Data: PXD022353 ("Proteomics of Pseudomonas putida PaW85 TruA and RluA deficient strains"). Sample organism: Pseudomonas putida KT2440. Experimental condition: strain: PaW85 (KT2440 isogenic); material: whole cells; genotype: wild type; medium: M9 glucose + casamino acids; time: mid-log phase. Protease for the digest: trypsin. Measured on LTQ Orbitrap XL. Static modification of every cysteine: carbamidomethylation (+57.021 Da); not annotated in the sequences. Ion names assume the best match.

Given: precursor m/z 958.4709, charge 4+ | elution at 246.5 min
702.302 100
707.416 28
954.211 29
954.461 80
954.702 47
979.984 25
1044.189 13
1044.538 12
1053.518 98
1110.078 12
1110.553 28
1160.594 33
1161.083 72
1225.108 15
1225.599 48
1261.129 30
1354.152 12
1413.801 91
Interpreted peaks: b6 (702.302), y18 2+ (1053.518), precursor-NH3 4+ iso1 (954.461), y20 2+ (1160.594), precursor-NH3 4+ (954.211), y17 2+ (979.984), y21 2+ (1225.108), y19 2+ (1110.078)
Putative peptide: MMRPGEPPTKDAAETLFNNLFFSAERYDLSAVGR (60%)
Neutral mass: 3829.854 Da